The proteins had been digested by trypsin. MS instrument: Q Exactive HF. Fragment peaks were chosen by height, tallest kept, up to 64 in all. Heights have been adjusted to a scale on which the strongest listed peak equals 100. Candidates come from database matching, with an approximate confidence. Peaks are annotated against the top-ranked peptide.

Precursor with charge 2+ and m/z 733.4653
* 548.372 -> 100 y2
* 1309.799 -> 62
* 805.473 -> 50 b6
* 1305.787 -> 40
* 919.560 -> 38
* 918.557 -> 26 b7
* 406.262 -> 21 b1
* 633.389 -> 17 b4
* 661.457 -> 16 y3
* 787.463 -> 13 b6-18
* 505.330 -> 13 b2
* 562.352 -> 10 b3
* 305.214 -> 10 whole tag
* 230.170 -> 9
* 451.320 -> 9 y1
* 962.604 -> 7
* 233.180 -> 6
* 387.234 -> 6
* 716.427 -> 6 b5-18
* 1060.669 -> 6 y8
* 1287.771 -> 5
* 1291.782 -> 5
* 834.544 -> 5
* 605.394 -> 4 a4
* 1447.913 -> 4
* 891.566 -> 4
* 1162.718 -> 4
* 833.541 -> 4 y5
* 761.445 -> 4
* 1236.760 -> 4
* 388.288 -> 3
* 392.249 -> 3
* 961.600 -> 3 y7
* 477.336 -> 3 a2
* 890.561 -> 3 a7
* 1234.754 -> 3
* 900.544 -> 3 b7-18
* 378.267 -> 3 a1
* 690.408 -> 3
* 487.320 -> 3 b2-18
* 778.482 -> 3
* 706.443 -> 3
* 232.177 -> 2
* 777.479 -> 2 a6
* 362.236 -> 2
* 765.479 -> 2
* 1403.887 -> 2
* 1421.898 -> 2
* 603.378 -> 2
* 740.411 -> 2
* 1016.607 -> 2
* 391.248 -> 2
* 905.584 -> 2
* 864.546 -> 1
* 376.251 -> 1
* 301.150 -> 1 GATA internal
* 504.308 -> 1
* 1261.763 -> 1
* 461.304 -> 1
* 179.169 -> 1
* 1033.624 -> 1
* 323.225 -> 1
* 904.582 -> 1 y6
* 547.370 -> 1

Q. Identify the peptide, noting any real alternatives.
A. [TMTpro]-TVGATALPK[TMTpro] (prob. 99%)

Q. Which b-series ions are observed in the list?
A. b1, b2, b3, b4, b6 and b7.

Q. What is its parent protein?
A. T-complex protein 1 subunit theta (Cct8, D4ACB8), residues 327 to 335.

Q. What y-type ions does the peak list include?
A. y1, y2, y3, y5, y6, y7 and y8.

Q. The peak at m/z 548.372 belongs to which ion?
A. m/z: 548.372 | Ion: y2 | Description: the last 2 residues (PK), charge 1+